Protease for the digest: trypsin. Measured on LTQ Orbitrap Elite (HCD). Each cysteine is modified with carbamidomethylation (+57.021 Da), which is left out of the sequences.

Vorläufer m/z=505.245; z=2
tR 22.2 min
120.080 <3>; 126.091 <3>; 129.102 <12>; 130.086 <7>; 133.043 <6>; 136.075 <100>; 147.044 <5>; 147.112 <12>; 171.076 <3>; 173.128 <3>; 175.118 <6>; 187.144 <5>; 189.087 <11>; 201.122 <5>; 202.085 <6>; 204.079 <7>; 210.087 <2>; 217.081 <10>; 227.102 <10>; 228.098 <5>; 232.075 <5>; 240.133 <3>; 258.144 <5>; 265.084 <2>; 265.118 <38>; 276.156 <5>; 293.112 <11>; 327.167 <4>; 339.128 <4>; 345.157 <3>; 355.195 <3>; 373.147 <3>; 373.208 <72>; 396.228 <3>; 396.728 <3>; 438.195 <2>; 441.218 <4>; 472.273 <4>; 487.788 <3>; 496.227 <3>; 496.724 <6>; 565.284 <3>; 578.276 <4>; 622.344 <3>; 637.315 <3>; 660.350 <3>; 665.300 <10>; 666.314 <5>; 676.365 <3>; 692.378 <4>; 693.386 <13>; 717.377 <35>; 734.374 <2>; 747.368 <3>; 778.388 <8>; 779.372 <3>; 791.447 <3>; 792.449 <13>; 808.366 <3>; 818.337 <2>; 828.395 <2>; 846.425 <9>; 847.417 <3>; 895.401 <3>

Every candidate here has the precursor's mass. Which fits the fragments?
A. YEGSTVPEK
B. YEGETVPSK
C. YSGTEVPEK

Candidate A: YEGSTVPEK. Totals of matched b and y ions: 8 for A, 5 for B and 5 for C.

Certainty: 0.99
Ions assigned:
147.112 y1 +K
276.156 y2 +E
373.208 y3 +P
472.273 y4 +V
660.350 y6 +ST
717.377 y7 +G
846.425 y8 +E
293.112 b2 +YE
129.102 y1-H2O
130.086 y1-NH3
258.144 y2-H2O
355.195 y3-H2O
828.395 y8-H2O
265.118 a2
496.724 prec-NH3²⁺
171.076 int. ST-H2O
173.128 int. TV-CO
189.087 int. ST
201.122 int. TV
227.102 int. PE
136.075 immonium Y